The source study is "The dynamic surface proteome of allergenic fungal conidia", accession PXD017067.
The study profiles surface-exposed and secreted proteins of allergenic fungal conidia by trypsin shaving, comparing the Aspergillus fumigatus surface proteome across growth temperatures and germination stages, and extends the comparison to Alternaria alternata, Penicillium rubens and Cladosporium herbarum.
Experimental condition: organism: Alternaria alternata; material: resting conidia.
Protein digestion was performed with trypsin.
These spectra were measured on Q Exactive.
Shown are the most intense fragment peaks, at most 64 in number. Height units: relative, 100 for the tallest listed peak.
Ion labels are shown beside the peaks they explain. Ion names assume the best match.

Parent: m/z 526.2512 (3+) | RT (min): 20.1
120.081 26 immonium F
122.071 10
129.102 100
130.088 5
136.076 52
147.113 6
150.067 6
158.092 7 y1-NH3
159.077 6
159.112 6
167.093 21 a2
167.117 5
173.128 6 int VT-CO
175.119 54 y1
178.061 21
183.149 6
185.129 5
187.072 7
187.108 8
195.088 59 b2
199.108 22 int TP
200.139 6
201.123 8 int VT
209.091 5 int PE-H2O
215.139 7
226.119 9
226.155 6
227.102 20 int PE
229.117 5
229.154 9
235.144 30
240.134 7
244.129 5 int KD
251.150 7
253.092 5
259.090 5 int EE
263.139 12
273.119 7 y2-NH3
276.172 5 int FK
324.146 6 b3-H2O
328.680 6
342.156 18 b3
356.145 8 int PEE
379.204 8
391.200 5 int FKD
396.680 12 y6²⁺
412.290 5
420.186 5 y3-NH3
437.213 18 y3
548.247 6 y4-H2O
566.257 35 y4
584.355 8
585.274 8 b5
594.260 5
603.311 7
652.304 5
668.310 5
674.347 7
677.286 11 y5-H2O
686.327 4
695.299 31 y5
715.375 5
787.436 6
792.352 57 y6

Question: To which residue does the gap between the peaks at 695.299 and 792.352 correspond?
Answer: The step is 97.053; proline (P) has residue mass 97.053 and matches it.

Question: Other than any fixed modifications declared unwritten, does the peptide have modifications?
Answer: No, none to report.

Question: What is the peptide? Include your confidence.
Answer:
1. GHFKDVTPEEFDR: 0.98

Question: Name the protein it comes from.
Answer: 1,3,8-trihydroxynaphthalene reductase (BRM2, O93802, Alternaria alternata), residues 106 to 118 (shared; other genes: 2).